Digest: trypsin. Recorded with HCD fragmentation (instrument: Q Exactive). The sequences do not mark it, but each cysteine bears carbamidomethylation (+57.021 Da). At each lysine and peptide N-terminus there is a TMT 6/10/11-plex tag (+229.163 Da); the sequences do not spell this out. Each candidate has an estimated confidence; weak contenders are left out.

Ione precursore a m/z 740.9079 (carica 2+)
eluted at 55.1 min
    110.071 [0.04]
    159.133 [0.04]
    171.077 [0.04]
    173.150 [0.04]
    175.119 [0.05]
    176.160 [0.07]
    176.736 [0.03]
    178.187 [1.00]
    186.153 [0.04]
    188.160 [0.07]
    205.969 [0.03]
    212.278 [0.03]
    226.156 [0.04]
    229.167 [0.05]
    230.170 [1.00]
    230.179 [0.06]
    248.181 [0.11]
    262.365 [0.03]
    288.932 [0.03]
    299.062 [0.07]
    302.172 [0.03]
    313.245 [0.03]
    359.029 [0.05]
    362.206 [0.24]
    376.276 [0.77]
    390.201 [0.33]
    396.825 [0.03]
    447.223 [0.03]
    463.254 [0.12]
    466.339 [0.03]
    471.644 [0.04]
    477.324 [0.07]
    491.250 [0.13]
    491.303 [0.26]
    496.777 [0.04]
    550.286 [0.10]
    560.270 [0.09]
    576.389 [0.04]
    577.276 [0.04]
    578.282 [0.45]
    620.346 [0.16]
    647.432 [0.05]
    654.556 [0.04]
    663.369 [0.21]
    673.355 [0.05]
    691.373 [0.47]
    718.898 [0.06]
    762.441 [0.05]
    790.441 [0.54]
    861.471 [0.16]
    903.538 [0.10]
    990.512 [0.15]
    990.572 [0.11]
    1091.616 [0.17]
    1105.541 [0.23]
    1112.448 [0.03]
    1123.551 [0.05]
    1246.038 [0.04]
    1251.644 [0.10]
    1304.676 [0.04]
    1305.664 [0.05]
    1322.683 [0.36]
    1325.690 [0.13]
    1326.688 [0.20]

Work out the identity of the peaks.
376.28 is y1 +K, 491.30 is y2 +D, 620.35 is y3 +E, 903.54 is y6 +IVA, 990.57 is y7 +S, 1091.62 is y8 +T, 390.20 is b1 +C, 491.25 is b2 +T, 578.28 is b3 +S, 691.37 is b4 +I, 790.44 is b5 +V, 861.47 is b6 +A, 990.51 is b7 +E, 1105.54 is b8 +D, 560.27 is b3-H2O, 673.36 is b4-H2O, 362.21 is a1, 463.25 is a2, 550.29 is a3, 663.37 is a4, 762.44 is a5, 302.17 is internal-TSI, 230.17 is cleaved tag

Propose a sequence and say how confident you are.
{"CTSIVAEDK": "firm, 99%"}

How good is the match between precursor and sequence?
The computed m/z is 740.9077; the error is therefore +0.3 ppm.

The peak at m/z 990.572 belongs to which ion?
m/z 990.572 is due to y7, that is, the last 7 residues (SIVAEDK), charge 1+.